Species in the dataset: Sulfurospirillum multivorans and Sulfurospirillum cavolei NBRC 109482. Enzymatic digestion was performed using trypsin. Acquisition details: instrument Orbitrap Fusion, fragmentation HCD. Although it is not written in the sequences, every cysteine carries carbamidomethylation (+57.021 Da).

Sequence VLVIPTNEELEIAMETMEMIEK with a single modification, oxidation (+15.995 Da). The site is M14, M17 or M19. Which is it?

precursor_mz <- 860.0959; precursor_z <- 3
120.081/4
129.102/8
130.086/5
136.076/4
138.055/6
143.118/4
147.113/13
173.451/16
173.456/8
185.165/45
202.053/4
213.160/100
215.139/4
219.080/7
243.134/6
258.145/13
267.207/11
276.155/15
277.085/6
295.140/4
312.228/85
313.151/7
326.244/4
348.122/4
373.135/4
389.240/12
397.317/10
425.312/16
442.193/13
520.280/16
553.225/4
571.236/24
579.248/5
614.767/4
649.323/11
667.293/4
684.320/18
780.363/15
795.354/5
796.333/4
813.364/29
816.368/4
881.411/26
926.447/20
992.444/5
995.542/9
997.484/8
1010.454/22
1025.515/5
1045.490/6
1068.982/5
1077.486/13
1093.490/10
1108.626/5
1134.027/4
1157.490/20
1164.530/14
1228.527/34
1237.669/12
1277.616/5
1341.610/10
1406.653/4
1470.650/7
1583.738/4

The site that agrees with y6 at 780.363, y7 at 881.411 and y8 at 1010.454 is M14 and not M17. M14, not M19, is consistent with y4 at 520.280, y7 at 881.411 and y8 at 1010.454. Site = M14; peptide = VLVIPTNEELEIAM(+15.99)ETMEMIEK.

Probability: 99%
Peak assignments: 147.11 is y1, 276.16 is y2, 389.24 is y3, 520.28 is y4, 649.32 is y5, 780.36 is y6, 881.41 is y7, 1010.45 is y8, 1157.49 is y9, 579.25 is y9^2, 1228.53 is y10, 614.77 is y10^2, 1341.61 is y11, 1470.65 is y12, 1583.74 is y13, 1077.49 is y18^2, 1134.03 is y19^2, 213.16 is b2, 312.23 is b3, 425.31 is b4, 995.54 is b9, 1108.63 is b10, 1237.67 is b11, 129.10 is y1-H2O, 130.09 is y1-NH3, 258.15 is y2-H2O, 992.44 is y8-H2O, 1093.49 is y9-CH4SO, 1164.53 is y10-CH4SO, 1277.62 is y11-CH4SO, 1406.65 is y12-CH4SO, 1045.49 is y18-CH4SO^2, 1068.98 is y18-NH3^2, 185.17 is a2, 397.32 is a4, 215.14 is int EL-CO, 219.08 is int AM(+15.99), 243.13 is int EL, 277.09 is int M(+15.99)E, 295.14 is int PTN-H2O, 313.15 is int PTN, 326.24 is int LVI, 348.12 is int AM(+15.99)E, 373.14 is int NEE, 442.19 is int PTNE, 571.24 is int PTNEE, 684.32 is int PTNEEL